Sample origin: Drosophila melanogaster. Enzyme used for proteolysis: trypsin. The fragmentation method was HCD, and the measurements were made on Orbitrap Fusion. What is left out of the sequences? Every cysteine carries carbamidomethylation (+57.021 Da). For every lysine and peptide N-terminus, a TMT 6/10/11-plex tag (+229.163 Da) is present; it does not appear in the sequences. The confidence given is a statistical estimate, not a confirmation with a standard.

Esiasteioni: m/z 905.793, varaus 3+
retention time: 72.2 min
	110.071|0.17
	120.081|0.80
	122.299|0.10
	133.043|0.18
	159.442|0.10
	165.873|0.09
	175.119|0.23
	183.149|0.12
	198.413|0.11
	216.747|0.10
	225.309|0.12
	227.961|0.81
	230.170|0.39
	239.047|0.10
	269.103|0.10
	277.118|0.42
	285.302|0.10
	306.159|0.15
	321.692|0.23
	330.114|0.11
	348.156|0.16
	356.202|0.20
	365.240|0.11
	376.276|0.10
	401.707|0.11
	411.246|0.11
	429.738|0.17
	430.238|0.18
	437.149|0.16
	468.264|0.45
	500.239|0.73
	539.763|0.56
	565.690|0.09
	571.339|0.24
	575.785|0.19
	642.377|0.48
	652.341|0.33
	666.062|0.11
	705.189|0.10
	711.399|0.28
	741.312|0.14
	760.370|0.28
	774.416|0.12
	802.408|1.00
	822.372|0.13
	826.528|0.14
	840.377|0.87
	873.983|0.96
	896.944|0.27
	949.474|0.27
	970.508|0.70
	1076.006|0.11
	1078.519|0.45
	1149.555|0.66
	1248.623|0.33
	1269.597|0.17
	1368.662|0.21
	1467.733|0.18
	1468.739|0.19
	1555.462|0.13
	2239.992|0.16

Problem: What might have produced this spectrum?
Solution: INNACFEAVVVTNTIPQDGHMR
Certainty: 99%

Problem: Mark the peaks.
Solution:
ion	m/z
y1	175.119
y2	306.159
y4	500.239
y7	840.377
y11	1269.597
y12	1368.662
y13	1467.733
b3	571.339
b4	642.377
b5	802.408
b6	949.474
b7	1078.519
b8	1149.555
b9	1248.623
y7-18	822.372
a5	774.416
int. FE	277.118
int. FEA	348.156
int. CFE	437.149
immonium H	110.071
immonium F	120.081
immonium C(cam)	133.043
intact tag	230.170
y13 isotope	1468.739